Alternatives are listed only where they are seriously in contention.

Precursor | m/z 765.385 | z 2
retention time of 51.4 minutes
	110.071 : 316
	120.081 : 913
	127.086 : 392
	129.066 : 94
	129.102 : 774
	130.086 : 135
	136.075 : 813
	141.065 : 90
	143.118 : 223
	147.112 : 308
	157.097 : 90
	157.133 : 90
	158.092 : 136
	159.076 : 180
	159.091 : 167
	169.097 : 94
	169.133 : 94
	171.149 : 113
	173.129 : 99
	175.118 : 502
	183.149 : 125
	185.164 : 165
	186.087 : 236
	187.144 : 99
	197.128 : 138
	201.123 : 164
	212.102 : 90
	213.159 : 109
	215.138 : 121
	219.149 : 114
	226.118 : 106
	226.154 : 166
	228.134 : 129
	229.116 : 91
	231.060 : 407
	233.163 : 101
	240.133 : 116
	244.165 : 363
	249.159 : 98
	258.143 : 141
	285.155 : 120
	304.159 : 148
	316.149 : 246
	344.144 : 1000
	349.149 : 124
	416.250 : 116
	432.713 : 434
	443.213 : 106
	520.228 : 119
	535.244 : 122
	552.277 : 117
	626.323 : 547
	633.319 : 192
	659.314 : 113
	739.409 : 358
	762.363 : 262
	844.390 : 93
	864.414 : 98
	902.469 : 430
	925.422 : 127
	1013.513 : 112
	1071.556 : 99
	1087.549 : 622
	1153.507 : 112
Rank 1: DDLVGQYIGH(+15.99)TAPK (prob. 75%); alternatively something unlisted (prob. 25%)
Explained peaks: 147.11 is y(1); 244.17 is y(2); 416.25 is y(4); 626.32 is y(6); 739.41 is y(7); 902.47 is y(8); 1087.55 is y(10); 231.06 is b(2); 344.14 is b(3); 443.21 is b(4); 129.10 is y(1)-H2O; 130.09 is y(1)-NH3; 226.15 is y(2)-H2O; 552.28 is y(5)-NH3; 316.15 is a(3); 157.10 is int(VG); 158.09 is int(GQ-CO); 169.10 is int(AP); 185.16 is int(LV-CO); 186.09 is int(GQ); 201.12 is int(DL-CO); 213.16 is int(LV); 229.12 is int(DL); 285.16 is int(VGQ); 349.15 is int(GQY); 110.07 is immonium H; 136.08 is immonium Y

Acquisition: In terms of species, the sample is from Phaeodactylum tricornutum. Peptides were produced with trypsin as the protease. Mass spectrometer: Q Exactive Plus.